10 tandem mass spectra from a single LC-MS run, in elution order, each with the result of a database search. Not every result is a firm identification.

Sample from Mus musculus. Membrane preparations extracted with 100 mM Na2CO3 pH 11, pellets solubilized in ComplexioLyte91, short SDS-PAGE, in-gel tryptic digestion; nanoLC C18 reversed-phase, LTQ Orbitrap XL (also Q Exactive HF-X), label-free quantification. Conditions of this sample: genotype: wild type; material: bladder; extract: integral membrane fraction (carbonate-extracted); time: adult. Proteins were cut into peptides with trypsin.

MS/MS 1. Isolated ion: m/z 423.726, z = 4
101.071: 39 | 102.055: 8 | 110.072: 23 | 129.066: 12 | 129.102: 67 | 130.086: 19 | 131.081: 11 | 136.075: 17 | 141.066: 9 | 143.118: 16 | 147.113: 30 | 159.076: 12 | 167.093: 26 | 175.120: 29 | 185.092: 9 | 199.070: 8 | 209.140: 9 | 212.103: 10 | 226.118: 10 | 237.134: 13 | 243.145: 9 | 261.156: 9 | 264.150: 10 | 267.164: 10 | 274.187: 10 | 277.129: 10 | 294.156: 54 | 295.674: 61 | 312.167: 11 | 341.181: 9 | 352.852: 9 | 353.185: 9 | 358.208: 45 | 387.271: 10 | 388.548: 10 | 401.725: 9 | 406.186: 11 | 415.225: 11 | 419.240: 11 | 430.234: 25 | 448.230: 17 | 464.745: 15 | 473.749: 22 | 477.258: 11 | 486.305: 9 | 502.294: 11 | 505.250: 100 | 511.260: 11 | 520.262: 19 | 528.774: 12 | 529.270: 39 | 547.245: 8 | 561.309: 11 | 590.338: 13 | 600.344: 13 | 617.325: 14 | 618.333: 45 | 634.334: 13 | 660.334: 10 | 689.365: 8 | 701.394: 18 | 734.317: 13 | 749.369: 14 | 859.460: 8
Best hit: VH(+57.02)GPGIQSGTTNKPNK
Confidence: 0.40
Close rivals: (+57.02)-VHGPGIQSGTTNKPNK 0.25
Fragment matches under the best match:
immonium Q 101.071
immonium H 110.072
y1-18 129.102
y1-17 130.086
y2^2 131.081
int GT-18 141.066
y1 147.113
int GT 159.076
int PN 212.103
y2-18 243.145
y2 261.156
b2 294.156
y3-17 341.181
y3 358.208
y7^2 401.725
int H(+57.02)GPG 406.186
y8^2 430.234
b4 448.230
y9-18^2 464.745
y9^2 473.749
a5 477.258
y4 486.305
b5 505.250
y10-18^2 528.774
y10-17^2 529.270
a6 590.338
y5 600.344
b6 618.333
y6 701.394
y8 859.460

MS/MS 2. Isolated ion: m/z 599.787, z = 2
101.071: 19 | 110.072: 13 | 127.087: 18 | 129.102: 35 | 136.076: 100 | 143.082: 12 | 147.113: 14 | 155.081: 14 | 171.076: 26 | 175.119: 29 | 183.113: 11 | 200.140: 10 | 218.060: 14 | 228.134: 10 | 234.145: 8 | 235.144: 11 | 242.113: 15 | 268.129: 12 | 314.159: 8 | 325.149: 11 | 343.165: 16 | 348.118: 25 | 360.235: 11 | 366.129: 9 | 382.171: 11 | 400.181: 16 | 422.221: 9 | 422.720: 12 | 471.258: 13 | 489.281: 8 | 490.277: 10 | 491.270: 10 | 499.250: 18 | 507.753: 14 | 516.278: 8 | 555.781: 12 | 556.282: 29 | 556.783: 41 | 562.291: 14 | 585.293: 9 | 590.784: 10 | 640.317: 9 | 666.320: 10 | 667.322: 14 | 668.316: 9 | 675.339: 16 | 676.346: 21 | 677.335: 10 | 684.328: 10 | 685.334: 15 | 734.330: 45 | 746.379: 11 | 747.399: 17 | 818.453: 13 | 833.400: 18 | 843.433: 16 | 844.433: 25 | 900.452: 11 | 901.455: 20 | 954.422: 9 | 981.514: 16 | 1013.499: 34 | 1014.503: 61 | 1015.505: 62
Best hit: GC(+57.02)YAK(+57.02)NFGPK
Confidence: 0.40
Fragment matches:
y1-18 129.102
immonium Y 136.076
y1 147.113
b2 218.060
parent-18^2 590.784
y7 818.453
y8 981.514

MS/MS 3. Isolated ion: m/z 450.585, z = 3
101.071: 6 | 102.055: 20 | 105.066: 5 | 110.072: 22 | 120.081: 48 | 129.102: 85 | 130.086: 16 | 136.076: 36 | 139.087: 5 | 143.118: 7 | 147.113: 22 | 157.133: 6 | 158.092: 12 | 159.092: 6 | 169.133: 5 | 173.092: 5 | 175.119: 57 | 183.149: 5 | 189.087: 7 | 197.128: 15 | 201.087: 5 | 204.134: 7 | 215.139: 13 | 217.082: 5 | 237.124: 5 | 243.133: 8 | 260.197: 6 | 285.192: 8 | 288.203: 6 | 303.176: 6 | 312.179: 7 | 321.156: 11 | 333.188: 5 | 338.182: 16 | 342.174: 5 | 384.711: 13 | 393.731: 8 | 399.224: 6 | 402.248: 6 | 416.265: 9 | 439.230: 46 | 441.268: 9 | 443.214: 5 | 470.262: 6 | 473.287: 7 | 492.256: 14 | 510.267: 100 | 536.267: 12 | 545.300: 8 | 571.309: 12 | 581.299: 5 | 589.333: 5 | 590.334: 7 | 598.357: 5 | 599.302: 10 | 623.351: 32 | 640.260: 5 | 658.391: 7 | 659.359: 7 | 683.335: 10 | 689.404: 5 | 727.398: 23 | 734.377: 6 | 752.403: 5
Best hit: (+57.02)-VKLEAEIATYR
Confidence: 0.50
Close rivals: VK(+57.02)LEAEIATYR 0.20
Fragment matches under the best match:
immonium E 102.055
a1 129.102
immonium Y 136.076
y1-17 158.092
int AT 173.092
y1 175.119
int EA 201.087
int LE-28 215.139
int LE 243.133
b2 285.192
y5-18^2 303.176
y5^2 312.179
y2-17 321.156
y2 338.182
y3 439.230
int LEAE 443.214
y4-18 492.256
y4 510.267
b5 598.357
y5 623.351
b6 727.398
y6-18 734.377

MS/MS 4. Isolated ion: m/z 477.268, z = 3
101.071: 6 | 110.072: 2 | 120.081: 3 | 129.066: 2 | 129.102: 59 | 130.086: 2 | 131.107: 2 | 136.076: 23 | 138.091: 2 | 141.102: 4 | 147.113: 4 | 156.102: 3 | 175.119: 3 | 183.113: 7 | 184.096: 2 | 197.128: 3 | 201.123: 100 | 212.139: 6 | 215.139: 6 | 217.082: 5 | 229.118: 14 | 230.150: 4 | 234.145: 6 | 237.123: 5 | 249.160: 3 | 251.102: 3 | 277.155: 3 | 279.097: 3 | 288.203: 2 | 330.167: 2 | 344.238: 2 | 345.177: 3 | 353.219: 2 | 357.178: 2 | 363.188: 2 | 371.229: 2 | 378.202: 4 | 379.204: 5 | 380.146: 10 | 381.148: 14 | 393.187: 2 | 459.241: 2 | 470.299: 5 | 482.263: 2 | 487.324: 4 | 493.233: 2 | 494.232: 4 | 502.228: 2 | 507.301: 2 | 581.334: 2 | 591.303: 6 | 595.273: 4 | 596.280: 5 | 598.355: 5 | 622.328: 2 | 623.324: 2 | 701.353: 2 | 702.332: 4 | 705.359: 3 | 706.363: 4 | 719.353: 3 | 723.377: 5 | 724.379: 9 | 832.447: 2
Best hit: KLEVQLQDLQ(+0.98)SK
Confidence: 0.90
Theoretical neutral mass: 1428.7824 Da | From protein: Myosin-11 (Myh11, O08638) | Organism: Mus musculus
Fragment matches:
immonium Q 101.071
y1-18 129.102
y1-17 130.086
y1 147.113
y2 234.145
y3-18 345.177
b3-18 353.219
y3 363.188
b3 371.229
y4-17 459.241
b4 470.299
b5-17 581.334
y5 591.303
b5 598.355
y6-18 701.353
y6-17 702.332
y6 719.353
y7 832.447

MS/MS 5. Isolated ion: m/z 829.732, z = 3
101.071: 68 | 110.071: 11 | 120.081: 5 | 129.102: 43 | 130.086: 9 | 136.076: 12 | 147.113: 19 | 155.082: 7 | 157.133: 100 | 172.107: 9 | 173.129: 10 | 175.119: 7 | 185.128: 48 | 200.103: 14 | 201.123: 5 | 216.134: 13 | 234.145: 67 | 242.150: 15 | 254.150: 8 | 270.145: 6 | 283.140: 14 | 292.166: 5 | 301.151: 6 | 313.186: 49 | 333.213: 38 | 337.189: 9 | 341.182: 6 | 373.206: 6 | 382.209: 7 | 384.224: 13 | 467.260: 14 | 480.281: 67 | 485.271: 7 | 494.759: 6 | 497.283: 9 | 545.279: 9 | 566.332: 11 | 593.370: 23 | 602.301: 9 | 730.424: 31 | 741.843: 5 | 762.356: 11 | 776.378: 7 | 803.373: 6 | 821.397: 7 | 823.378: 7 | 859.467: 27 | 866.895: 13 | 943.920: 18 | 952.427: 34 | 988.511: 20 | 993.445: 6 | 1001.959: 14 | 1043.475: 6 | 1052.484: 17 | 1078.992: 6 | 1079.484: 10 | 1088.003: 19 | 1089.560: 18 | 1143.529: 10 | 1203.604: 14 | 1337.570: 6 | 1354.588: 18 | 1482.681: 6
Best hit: ALQATVGNSYKC(+47.98)NTEEHIFVSK
Confidence: 0.90
Theoretical neutral mass: 2486.1748 Da | From protein: Lysosome-associated membrane glycoprotein 1 (Lamp1, P11438) | Organism: Mus musculus
Fragment matches:
immonium Q 101.071
immonium H 110.071
immonium F 120.081
y1-18 129.102
y1-17 130.086
immonium Y 136.076
y1 147.113
a2 157.133
int QA-28 172.107
int TV-28 173.129
b2 185.128
int QA 200.103
int TV 201.123
y2-18 216.134
y2 234.145
int LQ 242.150
int QAT-18 283.140
int YK 292.166
int QAT 301.151
b3 313.186
y3 333.213
b4 384.224
b5-18 467.260
y4 480.281
b5 485.271
y8^2 494.759
int HIFV 497.283
y9^2 545.279
b6-18 566.332
y5 593.370
y10^2 602.301
y6 730.424
y12^2 741.843
y13^2 823.378
y7 859.467
y14^2 866.895
y16-17^2 943.920
y16^2 952.427
y8 988.511
y17-17^2 993.445
y17^2 1001.959
y18-18^2 1043.475
y18^2 1052.484
y19-18^2 1078.992
y19-17^2 1079.484
y19^2 1088.003
y9 1089.560
y20-17^2 1143.529
y10 1203.604
y11-17 1337.570
y11 1354.588
y12 1482.681

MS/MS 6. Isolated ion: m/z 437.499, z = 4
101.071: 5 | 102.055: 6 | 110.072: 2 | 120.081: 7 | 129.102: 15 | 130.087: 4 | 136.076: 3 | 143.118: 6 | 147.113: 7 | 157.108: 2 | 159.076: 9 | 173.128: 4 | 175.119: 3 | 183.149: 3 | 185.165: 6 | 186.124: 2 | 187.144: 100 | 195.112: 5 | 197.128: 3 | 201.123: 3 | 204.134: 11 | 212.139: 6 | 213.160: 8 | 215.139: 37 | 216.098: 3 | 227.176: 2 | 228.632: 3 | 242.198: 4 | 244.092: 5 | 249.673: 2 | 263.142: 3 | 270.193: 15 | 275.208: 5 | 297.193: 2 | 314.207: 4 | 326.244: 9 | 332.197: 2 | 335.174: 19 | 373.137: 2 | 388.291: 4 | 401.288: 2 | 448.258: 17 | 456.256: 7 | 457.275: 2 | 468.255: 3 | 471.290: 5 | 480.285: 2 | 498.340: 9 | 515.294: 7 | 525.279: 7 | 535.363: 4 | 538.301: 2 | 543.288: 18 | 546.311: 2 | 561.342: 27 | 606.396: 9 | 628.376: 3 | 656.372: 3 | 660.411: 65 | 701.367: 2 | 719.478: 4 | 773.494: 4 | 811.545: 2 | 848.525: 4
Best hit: RIE(+57.02)SLNEEIAFLKK
Confidence: 0.85
Close rivals: (+57.02)-RIESLNEEIAFLKK 0.05
Theoretical neutral mass: 1745.9676 Da | From protein: Desmin (Des, P31001) | Organism: Mus musculus
Fragment matches under the best match:
immonium E 102.055
immonium F 120.081
y1-18 129.102
y1-17 130.087
y1 147.113
b3^2 228.632
a2 242.198
b4-18^2 263.142
b2 270.193
y2 275.208
int IAF 332.197
int NEE 373.137
y3 388.291
b3 456.256
y8-18^2 480.285
a4 515.294
b4-18 525.279
y4 535.363
b4 543.288
y9^2 546.311
y5 606.396
a5 628.376
b5 656.372
y6 719.478
y7 848.525

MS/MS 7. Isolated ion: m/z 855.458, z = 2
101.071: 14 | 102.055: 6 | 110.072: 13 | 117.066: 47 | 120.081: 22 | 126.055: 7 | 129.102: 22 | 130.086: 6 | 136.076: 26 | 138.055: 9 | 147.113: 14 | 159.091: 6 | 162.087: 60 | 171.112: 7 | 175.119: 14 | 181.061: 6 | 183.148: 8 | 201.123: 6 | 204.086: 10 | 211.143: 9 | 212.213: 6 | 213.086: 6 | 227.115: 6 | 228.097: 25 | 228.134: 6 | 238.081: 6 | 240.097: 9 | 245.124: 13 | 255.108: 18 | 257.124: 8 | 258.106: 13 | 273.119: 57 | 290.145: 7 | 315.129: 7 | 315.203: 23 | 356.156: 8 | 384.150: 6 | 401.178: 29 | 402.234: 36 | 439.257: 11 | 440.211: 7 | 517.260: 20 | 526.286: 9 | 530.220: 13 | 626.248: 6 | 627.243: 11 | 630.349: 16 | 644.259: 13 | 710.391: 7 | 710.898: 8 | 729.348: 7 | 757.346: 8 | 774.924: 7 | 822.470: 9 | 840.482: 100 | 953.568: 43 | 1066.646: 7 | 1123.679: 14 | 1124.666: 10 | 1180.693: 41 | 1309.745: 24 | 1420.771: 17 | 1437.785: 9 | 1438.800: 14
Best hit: (+57.02)-SQQEGGILPLLDSPAK
Confidence: 0.70
Fragment matches:
immonium Q 101.071
immonium E 102.055
a1 117.066
y1-18 129.102
y1-17 130.086
y1 147.113
int GI 171.112
int LP-28 183.148
y2-17 201.123
int LP 211.143
int GGI 228.134
int QE-18 240.097
a2 245.124
b2-18 255.108
int QQ 257.124
int QE 258.106
b2 273.119
int QEG 315.129
y3 315.203
b3-17 384.150
b3 401.178
y4 402.234
int PLLD 439.257
y5 517.260
int PLLDS 526.286
b4 530.220
b6-18 626.248
b6-17 627.243
y6 630.349
b6 644.259
y14-18^2 710.391
y14-18^2 iso1 710.898
a7 729.348
b7 757.346
y15-17^2 774.924
y8-18 822.470
y8 840.482
y9 953.568
y10 1066.646
y11 1123.679
y12 1180.693
y13 1309.745
y14-17 1420.771
y14 1437.785
y14 iso1 1438.800

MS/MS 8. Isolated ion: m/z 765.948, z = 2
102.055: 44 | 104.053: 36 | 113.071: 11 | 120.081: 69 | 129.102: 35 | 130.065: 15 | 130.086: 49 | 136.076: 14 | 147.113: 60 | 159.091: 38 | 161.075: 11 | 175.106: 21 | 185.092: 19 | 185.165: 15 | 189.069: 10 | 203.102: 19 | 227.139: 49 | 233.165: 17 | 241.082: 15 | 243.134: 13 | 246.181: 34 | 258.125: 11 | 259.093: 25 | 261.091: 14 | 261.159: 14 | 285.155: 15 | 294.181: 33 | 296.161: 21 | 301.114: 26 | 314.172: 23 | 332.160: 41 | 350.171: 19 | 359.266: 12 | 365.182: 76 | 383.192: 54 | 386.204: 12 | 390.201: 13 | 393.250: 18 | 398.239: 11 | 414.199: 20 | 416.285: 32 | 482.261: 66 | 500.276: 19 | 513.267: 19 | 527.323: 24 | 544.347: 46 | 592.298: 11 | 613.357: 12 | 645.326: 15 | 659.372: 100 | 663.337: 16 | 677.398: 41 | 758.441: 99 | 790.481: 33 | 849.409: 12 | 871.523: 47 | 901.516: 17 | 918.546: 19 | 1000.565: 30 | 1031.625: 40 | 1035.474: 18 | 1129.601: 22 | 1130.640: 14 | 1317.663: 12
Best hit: (+27.99)-VVSSVLQLGNIVFK
Confidence: 0.90
Theoretical neutral mass: 1529.8817 Da | From protein: Myosin-11 (Myh11, O08638) | Organism: Mus musculus
Fragment matches:
immonium F 120.081
y1-18 129.102
y1-17 130.086
y1 147.113
b2 227.139
int LGN 285.155
y2 294.181
b3-18 296.161
b3 314.172
b4-18 383.192
y3 393.250
int LGNI 398.239
b5-18 482.261
b5 500.276
b6 613.357
y6 677.398
y7 790.481
y8-17 901.516
y8 918.546
y9 1031.625

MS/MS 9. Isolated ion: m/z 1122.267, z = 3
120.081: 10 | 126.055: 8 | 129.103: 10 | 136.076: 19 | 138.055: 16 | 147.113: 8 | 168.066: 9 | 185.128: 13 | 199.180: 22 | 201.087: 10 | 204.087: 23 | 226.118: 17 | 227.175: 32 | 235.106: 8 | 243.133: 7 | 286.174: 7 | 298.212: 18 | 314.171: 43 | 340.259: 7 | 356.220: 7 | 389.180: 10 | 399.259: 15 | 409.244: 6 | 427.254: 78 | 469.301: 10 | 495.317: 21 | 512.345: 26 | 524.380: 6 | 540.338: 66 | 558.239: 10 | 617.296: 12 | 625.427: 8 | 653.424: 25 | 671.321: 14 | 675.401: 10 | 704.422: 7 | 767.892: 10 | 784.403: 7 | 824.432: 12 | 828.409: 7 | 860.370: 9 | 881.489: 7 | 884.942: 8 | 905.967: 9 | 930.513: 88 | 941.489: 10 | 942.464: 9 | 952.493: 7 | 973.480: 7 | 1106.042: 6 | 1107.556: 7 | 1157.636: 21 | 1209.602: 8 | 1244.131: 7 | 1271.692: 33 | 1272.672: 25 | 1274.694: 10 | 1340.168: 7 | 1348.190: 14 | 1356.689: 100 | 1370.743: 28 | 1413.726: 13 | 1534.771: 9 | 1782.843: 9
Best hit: ILAELLPQYLDQDLYAIVNGGIPETTELLK with a sodium ion in place of a proton (+21.982 Da) (unlocalised)
Confidence: 0.40
Fragment matches:
y1-18 129.103
immonium Y 136.076
y1 147.113
int LA 185.128
a2 199.180
int AE 201.087
int PQ 226.118
b2 227.175
int YA 235.106
int EL 243.133
b3 298.212
int LAE 314.171
int ELL 356.220
int PQY 389.180
a4 399.259
b4-18 409.244
b4 427.254
a5 512.345
b5 540.338
int PETTE 558.239
a6 625.427
b6 653.424
int PETTEL 671.321
y6 704.422
y8 930.513
y11 1157.636
y22^2 1244.131
y12 1271.692
y24-17^2 1348.190
y24^2 1356.689
y13 1370.743
b13 1534.771

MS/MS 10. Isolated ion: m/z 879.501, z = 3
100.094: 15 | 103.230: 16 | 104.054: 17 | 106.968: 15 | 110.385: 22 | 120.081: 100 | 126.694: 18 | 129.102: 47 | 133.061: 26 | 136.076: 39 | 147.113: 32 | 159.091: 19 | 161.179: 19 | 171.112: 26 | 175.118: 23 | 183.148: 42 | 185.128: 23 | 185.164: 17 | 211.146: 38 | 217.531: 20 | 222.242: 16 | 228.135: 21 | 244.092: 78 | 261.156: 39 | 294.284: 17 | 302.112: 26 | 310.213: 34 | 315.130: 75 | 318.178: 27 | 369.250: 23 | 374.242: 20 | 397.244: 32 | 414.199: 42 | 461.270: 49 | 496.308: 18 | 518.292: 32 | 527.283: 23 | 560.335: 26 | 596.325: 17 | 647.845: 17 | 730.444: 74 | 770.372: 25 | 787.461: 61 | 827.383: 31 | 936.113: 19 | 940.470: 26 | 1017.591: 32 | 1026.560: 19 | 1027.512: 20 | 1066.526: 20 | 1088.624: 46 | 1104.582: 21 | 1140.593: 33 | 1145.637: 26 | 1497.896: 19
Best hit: DQAVE(+57.02)NILLSPLVVASSLGLVSLGGK
Confidence: 0.70
Fragment matches:
y1-18 129.102
y1 147.113
int LGG 228.135
b2 244.092
y3 261.156
int PLV 310.213
b3 315.130
y4 374.242
int SPLV 397.244
b4 414.199
y5 461.270
int E(+57.02)NIL 527.283
y6 560.335
y8 730.444
b7 827.383
b8 940.470
y11 1017.591
y12 1088.624
b10 1140.593